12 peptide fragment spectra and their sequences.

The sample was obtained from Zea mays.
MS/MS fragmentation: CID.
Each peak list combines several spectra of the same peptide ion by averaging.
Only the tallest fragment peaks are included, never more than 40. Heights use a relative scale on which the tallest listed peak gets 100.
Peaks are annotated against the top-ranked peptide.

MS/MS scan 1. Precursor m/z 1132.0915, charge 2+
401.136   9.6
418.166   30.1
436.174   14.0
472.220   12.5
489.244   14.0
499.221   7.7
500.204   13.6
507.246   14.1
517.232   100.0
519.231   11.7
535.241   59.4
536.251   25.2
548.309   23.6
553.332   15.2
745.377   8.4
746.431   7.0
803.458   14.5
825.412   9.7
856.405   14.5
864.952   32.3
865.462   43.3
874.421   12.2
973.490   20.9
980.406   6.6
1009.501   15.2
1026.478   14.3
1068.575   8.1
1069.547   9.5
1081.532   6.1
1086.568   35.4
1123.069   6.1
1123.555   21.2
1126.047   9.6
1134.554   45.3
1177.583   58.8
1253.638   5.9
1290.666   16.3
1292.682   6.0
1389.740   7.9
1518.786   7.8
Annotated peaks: 418.166 [b4-H2O] | 436.174 [b4] | 507.246 [a5] | 517.232 [b5-H2O] | 535.241 [b5] | 536.251 [b5 M+1] | 548.309 [y4] | 745.377 [b7] | 856.405 [b8-H2O] | 864.952 [y15^2] | 865.462 [y15^2 M+1] | 874.421 [b8] | 973.490 [b9] | 1009.501 [y8] | 1068.575 [b10-H2O] | 1069.547 [b10-NH3] | 1086.568 [b10] | 1123.069 [precursor-H2O^2] | 1123.555 [precursor-NH3^2] | 1177.583 [y10] | 1290.666 [y11] | 1389.740 [y12] | 1518.786 [y13]
Shortlist: {"NGYTVPLEVLPAGQFEPLYR": "90%"}
Modifications: none; Monoisotopic mass: 2262.1685 Da

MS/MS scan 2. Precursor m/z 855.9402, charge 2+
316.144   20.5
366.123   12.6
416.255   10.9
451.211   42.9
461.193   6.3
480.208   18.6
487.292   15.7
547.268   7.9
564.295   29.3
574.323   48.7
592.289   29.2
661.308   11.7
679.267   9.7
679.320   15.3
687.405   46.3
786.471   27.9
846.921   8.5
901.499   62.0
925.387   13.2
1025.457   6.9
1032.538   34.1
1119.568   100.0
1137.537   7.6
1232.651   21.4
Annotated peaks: 316.144 [b3] | 366.123 [internal SDY] | 416.255 [y3] | 461.193 [b4-H2O] | 487.292 [y4] | 564.295 [a5] | 574.323 [y5] | 592.289 [b5] | 661.308 [b6-H2O] | 679.320 [b6] | 687.405 [y6] | 786.471 [y7] | 846.921 [precursor-H2O^2] | 901.499 [y8] | 925.387 [b8] | 1032.538 [y9] | 1119.568 [y10] | 1137.537 [b10] | 1232.651 [y11]
Shortlist: {"LSDYISMDVLSAIQR": "99%"}
Modifications: none; Monoisotopic mass: 1709.8658 Da

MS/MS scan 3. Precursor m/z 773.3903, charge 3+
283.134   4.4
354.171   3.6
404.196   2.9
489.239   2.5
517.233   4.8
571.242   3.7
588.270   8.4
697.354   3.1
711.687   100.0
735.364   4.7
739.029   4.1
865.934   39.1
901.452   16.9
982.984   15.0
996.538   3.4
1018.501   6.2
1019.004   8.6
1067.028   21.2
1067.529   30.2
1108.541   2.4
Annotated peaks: 283.134 [b3] | 354.171 [b4] | 489.239 [a5] | 517.233 [b5] | 571.242 [b6-NH3] | 588.270 [b6] | 697.354 [y5] | 711.687 [y20^3] | 735.364 [y21^3] | 865.934 [y16^2] | 901.452 [y17^2] | 982.984 [y18^2] | 996.538 [y8] | 1018.501 [y19^2] | 1019.004 [y19^2 M+1] | 1067.028 [y20^2] | 1067.529 [y20^2 M+1]
Shortlist: {"NAPAYAPAATAGEHSLVEFFVR": "90%"}
Modifications: none; Monoisotopic mass: 2317.1491 Da; Taxon: Zea mays

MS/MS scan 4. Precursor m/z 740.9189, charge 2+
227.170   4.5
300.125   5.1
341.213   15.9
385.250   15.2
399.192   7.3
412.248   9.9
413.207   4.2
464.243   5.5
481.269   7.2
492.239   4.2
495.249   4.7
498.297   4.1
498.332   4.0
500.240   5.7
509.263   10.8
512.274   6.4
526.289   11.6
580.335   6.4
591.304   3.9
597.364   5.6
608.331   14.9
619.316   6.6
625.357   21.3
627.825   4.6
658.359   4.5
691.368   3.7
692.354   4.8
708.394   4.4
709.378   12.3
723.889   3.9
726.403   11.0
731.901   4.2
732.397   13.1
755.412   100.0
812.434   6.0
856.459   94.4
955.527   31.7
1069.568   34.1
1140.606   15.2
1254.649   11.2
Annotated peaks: 227.170 [b2] | 300.125 [internal NAN] | 341.213 [b3] | 385.250 [y3] | 399.192 [internal NANV] | 412.248 [b4] | 413.207 [internal LNAN] | 498.297 [a5] | 498.332 [y4] | 509.263 [b5-NH3] | 526.289 [b5] | 597.364 [a6] | 608.331 [b6-NH3] | 619.316 [y11-NH3^2] | 625.357 [b6] | 627.825 [y11^2] | 658.359 [y5] | 708.394 [b7-H2O] | 709.378 [b7-NH3] | 726.403 [b7] | 731.901 [precursor-H2O^2] | 732.397 [precursor-NH3^2] | 755.412 [y6] | 856.459 [y7] | 955.527 [y8] | 1069.568 [y9] | 1140.606 [y10] | 1254.649 [y11]
Shortlist: {"LLNANVTPC(+57.02)LPLR": "99%"}
Modifications: carbamidomethylation on C9; Monoisotopic mass: 1479.8232 Da

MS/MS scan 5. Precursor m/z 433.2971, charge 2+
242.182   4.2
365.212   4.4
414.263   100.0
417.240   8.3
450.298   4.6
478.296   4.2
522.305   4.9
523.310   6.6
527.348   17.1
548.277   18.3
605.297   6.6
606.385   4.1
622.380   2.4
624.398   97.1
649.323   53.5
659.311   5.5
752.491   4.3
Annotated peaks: 242.182 [b2] | 365.212 [internal PLPG] | 414.263 [y4] | 478.296 [internal PLPGL] | 527.348 [y5] | 606.385 [b6] | 624.398 [y6] | 752.491 [y7]
Shortlist: {"LKPLPGLK": "99%"}
Modifications: none; Monoisotopic mass: 864.5797 Da

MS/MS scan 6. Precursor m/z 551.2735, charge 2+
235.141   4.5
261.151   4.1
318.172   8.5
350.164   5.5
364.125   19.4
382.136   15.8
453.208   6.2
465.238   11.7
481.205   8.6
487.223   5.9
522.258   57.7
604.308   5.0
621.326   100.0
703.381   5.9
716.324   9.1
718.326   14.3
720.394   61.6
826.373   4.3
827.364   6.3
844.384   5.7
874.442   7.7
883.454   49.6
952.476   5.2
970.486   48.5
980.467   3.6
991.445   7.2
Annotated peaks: 261.151 [y2] | 318.172 [y3] | 350.164 [internal SYV] | 364.125 [b3-H2O] | 382.136 [b3] | 453.208 [a4] | 465.238 [y4] | 481.205 [b4] | 522.258 [y5] | 621.326 [y6] | 720.394 [y7] | 883.454 [y8] | 952.476 [y9-H2O] | 970.486 [y9]
Shortlist: {"MSYVVGFGNK": "99%"}
Modifications: none; Monoisotopic mass: 1100.5325 Da

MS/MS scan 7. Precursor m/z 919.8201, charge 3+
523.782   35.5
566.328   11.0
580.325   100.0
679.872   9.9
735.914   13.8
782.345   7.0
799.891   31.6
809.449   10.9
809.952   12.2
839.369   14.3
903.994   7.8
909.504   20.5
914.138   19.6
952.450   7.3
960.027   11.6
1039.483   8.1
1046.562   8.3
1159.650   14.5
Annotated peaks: 523.782 [b9^2] | 580.325 [b10^2] | 735.914 [b13^2] | 782.345 [y6] | 799.891 [y14^2] | 809.449 [b14^2] | 809.952 [b14^2 M+1] | 839.369 [y7] | 909.504 [b8] | 914.138 [precursor-NH3^3] | 952.450 [y8] | 960.027 [b17^2] | 1039.483 [y9] | 1046.562 [b9] | 1159.650 [b10]
Shortlist: {"LLSRPDVQHLPTIFTSLGLEYDDK": "90%"}
Modifications: none; Monoisotopic mass: 2756.4385 Da

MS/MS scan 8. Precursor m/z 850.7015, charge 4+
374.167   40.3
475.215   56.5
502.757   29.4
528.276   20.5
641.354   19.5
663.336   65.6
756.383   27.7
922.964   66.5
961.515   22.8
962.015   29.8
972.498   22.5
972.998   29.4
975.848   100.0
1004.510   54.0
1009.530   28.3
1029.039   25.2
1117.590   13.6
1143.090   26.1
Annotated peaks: 374.167 [b3] | 475.215 [b4] | 502.757 [y10^2] | 528.276 [internal PGPYL] | 641.354 [internal PGPYLL] | 663.336 [y7] | 922.964 [y17^2] | 972.498 [y18^2] | 972.998 [y18^2 M+1] | 975.848 [y27^3] | 1004.510 [y10] | 1009.530 [y28^3] | 1029.039 [y19^2] | 1117.590 [y11] | 1143.090 [y21^2]
Shortlist: {"MLETPGPYLLDIIVPHQEHVLPMIPSGGAFK": "90%"}
Modifications: none; Monoisotopic mass: 3398.7771 Da; Taxon: Zea mays

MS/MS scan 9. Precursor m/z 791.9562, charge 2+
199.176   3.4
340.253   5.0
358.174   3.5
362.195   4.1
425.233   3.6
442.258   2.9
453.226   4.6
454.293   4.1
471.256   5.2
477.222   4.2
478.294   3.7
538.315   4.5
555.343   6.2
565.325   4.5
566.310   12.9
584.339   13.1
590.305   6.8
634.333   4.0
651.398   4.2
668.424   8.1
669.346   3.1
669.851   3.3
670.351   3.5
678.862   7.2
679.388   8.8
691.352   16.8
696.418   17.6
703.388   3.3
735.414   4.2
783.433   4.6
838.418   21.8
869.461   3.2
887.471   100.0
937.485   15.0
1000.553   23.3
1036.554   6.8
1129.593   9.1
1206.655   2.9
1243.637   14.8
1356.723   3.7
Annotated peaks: 199.176 [a2] | 340.253 [b3] | 362.195 [y4] | 454.293 [b4] | 477.222 [y5] | 565.325 [b5-H2O] | 566.310 [b5-NH3] | 590.305 [y6] | 668.424 [a6] | 669.851 [y13-H2O^2] | 670.351 [y13-NH3^2] | 678.862 [y13^2] | 679.388 [b6-NH3] | 696.418 [b6] | 703.388 [y7] | 783.433 [precursor-NH3^2] | 869.461 [y9-H2O] | 887.471 [y9] | 1000.553 [y10] | 1129.593 [y11] | 1243.637 [y12] | 1356.723 [y13]
Shortlist: {"LLINELPSILDGSAK": "99%"}
Modifications: none; Monoisotopic mass: 1581.8978 Da

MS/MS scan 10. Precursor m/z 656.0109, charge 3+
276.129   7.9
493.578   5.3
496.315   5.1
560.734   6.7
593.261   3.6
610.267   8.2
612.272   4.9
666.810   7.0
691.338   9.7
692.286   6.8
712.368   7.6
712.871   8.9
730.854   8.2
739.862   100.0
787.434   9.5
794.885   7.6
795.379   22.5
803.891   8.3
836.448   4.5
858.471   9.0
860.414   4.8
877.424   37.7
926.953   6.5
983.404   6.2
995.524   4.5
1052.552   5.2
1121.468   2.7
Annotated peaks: 276.129 [internal FQ] | 496.315 [y4] | 691.338 [y13^2] | 730.854 [y14-H2O^2] | 739.862 [y14^2] | 787.434 [y7] | 794.885 [y15-H2O^2] | 803.891 [y15^2] | 858.471 [y8] | 877.424 [y16^2] | 926.953 [y17^2] | 995.524 [y9] | 1052.552 [y10]
Shortlist: {"LVFQPAEEGHAGAYHVLK": "99%"}
Modifications: none; Monoisotopic mass: 1965.0108 Da

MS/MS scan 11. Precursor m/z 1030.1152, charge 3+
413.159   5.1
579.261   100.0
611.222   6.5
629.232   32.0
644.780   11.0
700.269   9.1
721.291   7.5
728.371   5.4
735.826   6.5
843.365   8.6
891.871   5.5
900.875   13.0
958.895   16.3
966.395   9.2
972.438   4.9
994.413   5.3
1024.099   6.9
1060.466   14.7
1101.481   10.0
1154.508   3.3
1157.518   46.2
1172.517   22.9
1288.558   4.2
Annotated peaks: 413.159 [internal PEAD] | 579.261 [y11^2] | 629.232 [internal PEADTD] | 644.780 [y12^2] | 721.291 [y7] | 728.371 [b7] | 958.895 [y18^2] | 972.438 [b9] | 994.413 [y19^2] | 1024.099 [precursor-H2O^3] | 1060.466 [y10] | 1101.481 [b10] | 1154.508 [b11-H2O] | 1157.518 [y11] | 1172.517 [b11] | 1288.558 [y12]
Shortlist: {"LGLSIDEDEEAPEADTDMPPLEDDAGESK": "90%"}
Modifications: none; Monoisotopic mass: 3087.3238 Da

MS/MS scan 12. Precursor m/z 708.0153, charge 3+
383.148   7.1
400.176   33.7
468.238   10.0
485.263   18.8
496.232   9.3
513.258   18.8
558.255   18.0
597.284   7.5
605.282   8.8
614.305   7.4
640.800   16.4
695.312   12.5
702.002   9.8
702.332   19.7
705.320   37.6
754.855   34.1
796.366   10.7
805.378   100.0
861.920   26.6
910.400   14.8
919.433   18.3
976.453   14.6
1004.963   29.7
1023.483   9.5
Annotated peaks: 383.148 [b4-NH3] | 400.176 [b4] | 485.263 [a5] | 496.232 [b5-NH3] | 513.258 [b5] | 558.255 [y5] | 597.284 [b6-NH3] | 605.282 [y10^2] | 614.305 [b6] | 640.800 [y11^2] | 695.312 [y6] | 702.002 [precursor-H2O^3] | 702.332 [precursor-NH3^3] | 705.320 [y12^2] | 754.855 [y13^2] | 805.378 [y14^2] | 861.920 [y15^2] | 910.400 [y8] | 919.433 [y16^2] | 976.453 [y17^2] | 1004.963 [y18^2] | 1023.483 [y9]
Shortlist: {"LGNDITVEAWLNTHGPNDR": "99%"}
Modifications: none; Monoisotopic mass: 2121.0239 Da